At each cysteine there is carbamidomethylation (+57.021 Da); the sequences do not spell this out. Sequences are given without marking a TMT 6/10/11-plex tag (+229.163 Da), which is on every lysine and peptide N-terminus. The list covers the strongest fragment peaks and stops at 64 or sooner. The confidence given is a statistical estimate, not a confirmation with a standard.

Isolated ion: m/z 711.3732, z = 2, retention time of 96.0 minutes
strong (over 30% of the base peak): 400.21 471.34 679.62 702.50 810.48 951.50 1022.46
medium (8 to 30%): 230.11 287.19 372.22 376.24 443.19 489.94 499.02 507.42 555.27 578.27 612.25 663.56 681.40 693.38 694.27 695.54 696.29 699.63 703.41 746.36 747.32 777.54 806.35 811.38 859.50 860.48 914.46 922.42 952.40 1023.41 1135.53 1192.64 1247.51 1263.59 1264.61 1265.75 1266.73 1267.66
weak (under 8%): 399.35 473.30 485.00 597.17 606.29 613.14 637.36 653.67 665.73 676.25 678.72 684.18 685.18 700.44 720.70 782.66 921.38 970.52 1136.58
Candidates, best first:
- GLAPIECYNR | 99%
Modifications: only the fixed ones | Cleavages seen: 7 of 9 | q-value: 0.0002 | Species: Homo sapiens | Residues the ladder does not order: P4-I5, Y8-N9
Fragment annotation:
| m/z | ion |
|---|---|
| 612.25 | y4 |
| 951.50 | y7 |
| 1022.46 | y8 |
| 1135.53 | y9 |
| 287.19 | b1 |
| 400.21 | b2 |
| 471.34 | b3 |
| 681.40 | b5 |
| 810.48 | b6 |
| 970.52 | b7 |
| 1247.51 | b9 |
| 372.22 | a2 |
| 443.19 | a3 |
| 702.50 | prec-18^2+ |
| 613.14 | y4 isotope |
| 811.38 | b6 isotope |
| 952.40 | y7 isotope |
| 1023.41 | y8 isotope |
| 1136.58 | y9 isotope |

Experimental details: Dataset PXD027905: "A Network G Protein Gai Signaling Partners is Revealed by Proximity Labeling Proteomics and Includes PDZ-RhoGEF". This sample is of Homo sapiens origin. enzyme=trypsin. The measurements used Orbitrap Fusion as the mass spectrometer and CID for fragmentation. Fragment tolerance: 0.5 m/z.